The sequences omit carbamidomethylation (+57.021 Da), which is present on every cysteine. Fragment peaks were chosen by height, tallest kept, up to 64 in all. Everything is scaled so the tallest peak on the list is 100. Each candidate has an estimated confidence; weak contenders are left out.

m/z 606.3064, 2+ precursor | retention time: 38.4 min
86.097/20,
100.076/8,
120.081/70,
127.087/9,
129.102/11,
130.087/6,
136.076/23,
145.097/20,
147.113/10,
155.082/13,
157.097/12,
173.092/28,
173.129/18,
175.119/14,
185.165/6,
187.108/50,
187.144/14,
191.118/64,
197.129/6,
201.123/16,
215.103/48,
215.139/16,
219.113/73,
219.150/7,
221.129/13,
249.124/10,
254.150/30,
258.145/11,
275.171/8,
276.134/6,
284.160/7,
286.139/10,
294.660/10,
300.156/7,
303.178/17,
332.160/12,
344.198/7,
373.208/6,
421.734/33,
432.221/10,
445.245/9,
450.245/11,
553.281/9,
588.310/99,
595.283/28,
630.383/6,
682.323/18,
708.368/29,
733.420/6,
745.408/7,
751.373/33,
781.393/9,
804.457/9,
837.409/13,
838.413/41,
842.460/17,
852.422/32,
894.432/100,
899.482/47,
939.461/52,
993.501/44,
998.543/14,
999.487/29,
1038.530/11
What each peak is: y(1) +R = 175.119, y(2) +Q = 303.178, y(3) +E = 432.221, y(4) +Y = 595.283, y(5) +L = 708.368, y(6) +E = 837.409, y(7) +G = 894.432, y(8) +V = 993.501, b(2) +AF = 219.113, a(2) = 191.118, internal-VGE = 286.139, internal-GEL = 300.156, imm. L/I = 86.097, imm. F = 120.081, imm. Y = 136.076
Proposed peptide: AFVGELYEQR
How sure: 99%
Modified residues: none
Calculated mass: 1210.5982 Da
Mass error: +0.0 ppm
Cleavages seen: 8 of 9
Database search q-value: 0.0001
Precursor neutral mass: 1210.598 Da
Likely co-fragmented peptide: DVVGPDGEIIAK, 2+, precursor 606.83. Ions: y(1) = 147.113, b(2) = 215.103, y(6) = 630.383, y(7) = 745.408, y(8) = 842.460, y(9) = 899.482

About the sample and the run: Sample from Synechocystis sp. PCC 6803 substr. GT-I. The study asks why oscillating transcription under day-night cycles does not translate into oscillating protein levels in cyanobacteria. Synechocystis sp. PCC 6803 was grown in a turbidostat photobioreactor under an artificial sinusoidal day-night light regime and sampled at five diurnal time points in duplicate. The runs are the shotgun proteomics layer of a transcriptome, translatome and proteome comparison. Sample conditions: strain: PCC 6803 substrain GT-I; material: cells; medium: BG-11; setting: turbidostat photobioreactor, artificial day-night light regime, 7% CO2. Protein cleavage by trypsin. Mass spectrometer: Q Exactive HF. Fragmentation method: HCD.